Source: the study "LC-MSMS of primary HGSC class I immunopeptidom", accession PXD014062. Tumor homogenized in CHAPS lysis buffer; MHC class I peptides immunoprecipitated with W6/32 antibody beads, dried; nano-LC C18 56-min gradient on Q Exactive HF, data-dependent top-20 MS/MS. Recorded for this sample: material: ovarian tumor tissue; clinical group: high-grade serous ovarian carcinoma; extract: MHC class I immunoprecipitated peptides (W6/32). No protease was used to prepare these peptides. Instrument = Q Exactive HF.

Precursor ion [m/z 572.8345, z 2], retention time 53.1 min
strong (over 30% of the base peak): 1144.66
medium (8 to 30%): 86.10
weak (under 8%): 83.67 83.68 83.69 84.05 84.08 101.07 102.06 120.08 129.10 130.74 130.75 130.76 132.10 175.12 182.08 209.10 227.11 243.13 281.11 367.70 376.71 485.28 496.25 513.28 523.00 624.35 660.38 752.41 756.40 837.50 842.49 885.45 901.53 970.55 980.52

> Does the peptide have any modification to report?
None to report.

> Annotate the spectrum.
175.12 y1+; 660.38 y5+; 901.53 y7+; 485.28 b4+; 842.49 b7+; 970.55 b8+; 227.11 b2-NH3+; 1144.66 p+; 84.05 Q-NH3 immonium; 86.10 L/I immonium; 101.07 Q immonium; 120.08 F immonium

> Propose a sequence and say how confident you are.
SRLQPFLQR
Match confidence: 99%
Other contenders: n/a

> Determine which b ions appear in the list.
b4, b7 and b8.

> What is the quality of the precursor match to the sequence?
Theory gives m/z 572.8329; the error is then +2.8 ppm.